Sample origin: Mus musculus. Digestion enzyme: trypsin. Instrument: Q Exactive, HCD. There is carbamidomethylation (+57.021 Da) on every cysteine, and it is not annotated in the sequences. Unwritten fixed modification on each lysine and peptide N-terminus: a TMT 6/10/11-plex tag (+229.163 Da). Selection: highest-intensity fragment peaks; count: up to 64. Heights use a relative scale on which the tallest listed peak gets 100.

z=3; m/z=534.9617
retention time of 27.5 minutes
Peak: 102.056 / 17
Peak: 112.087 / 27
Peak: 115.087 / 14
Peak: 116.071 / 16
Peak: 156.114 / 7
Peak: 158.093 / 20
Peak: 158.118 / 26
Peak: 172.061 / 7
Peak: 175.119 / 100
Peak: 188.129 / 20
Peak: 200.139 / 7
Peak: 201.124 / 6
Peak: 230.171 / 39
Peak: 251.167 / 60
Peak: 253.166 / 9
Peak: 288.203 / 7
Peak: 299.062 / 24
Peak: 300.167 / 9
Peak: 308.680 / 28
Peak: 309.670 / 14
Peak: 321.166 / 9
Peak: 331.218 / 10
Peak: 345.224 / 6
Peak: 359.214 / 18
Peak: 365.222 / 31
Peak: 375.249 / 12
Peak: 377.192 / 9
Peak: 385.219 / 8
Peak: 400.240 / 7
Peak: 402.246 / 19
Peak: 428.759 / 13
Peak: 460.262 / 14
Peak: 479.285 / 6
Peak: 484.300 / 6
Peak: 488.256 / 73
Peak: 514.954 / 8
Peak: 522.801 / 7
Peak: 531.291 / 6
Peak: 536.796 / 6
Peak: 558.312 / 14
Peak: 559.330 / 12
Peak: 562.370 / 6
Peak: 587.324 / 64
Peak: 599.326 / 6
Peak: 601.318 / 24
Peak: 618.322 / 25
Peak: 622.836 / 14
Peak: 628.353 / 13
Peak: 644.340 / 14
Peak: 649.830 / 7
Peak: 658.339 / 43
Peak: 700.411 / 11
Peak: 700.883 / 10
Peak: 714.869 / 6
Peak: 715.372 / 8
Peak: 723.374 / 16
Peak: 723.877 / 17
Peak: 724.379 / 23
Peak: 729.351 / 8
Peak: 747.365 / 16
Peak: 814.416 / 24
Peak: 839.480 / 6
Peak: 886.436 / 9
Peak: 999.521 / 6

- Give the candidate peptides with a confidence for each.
  EEVIRESENIR
Probability correct: 0.99

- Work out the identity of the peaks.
  102.056 (immonium E); 112.087 (immonium R-NH3); 158.093 (y1-NH3); 175.119 (y1); 230.171 (tag ion); 288.203 (y2); 331.218 (a1); 359.214 (b1); 385.219 (y3-NH3); 402.246 (y3); 428.759 (b5^2); 460.262 (a2); 488.256 (b2); 531.291 (y4); 536.796 (b7^2); 558.312 (y9^2); 559.330 (a3); 587.324 (b3); 601.318 (b8^2); 618.322 (y5); 622.836 (y10^2); 649.830 (b9-NH3^2); 658.339 (b9^2); 700.411 (b4); 729.351 (y6-H2O); 747.365 (y6); 839.480 (b5-NH3); 886.436 (y7-NH3); 999.521 (y8-NH3)

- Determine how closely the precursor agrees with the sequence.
  The expected m/z is 534.9598, making the error +3.5 ppm.